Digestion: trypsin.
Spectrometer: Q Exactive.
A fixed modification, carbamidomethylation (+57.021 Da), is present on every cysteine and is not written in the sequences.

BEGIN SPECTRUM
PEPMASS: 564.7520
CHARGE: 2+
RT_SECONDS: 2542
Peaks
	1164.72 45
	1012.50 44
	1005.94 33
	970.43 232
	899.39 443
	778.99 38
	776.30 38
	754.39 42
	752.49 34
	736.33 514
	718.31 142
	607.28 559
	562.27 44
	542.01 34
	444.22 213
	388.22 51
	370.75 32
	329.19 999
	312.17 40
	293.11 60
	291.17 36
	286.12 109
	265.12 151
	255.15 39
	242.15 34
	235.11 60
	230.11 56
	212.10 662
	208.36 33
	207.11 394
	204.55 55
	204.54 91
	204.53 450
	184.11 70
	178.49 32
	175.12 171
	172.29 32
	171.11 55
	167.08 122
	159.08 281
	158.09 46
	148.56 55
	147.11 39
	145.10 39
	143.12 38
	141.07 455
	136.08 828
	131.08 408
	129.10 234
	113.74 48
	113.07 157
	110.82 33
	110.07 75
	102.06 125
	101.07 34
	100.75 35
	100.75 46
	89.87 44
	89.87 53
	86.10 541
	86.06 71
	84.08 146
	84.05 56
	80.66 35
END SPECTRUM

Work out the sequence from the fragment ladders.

For the precursor at m/z 564.7520 in charge state 2+, the neutral mass is 1127.489 Da.

From the C-terminus, the y series, with water plus one proton (19.018) as its origin:
y1 175.12: +156.10 = R
y3 329.19: +154.07 = maybe G + P; order not shown
y4 444.22: +115.03 = D
y5 607.28: +163.06 = Y
y6 736.33: +129.05 = E
y7 899.39: +163.06 = Y
y8 970.43: +71.04 = A
Step from the last y ion to MH+: 158.07 = maybe A + S, or G + T; order not shown

b ladder, read from the N-terminal end, beginning with a proton (1.007):
b2 159.08: +158.07 = maybe A + S, or G + T; order not shown
b3 230.11: +71.03 = A

Together the steps give [gap 158.07]AYEYD[gap 154.07]R, with each open stretch written as its mass.

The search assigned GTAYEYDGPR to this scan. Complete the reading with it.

GT accounts for the 158.07 gap (calc. 158.069).
GP accounts for the 154.07 gap (calc. 154.074).
Its calculated mass is 1127.488 Da, and the precursor gives 1127.489.

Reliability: firm
Peak labels: [(84.05, "imm(E-H2O)"), (102.06, "imm(E)"), (131.08, "a2"), (136.08, "imm(Y)"), (141.07, "b2-H2O"), (158.09, "y1-NH3"), (159.08, "b2"), (175.12, "y1"), (207.11, "int AY-CO"), (212.10, "b3-H2O"), (230.11, "b3"), (235.11, "int AY"), (255.15, "y2-NH3"), (265.12, "int YE-CO"), (293.11, "int YE"), (312.17, "y3-NH3"), (329.19, "y3"), (444.22, "y4"), (607.28, "y5"), (718.31, "y6-H2O"), (736.33, "y6"), (899.39, "y7"), (970.43, "y8")]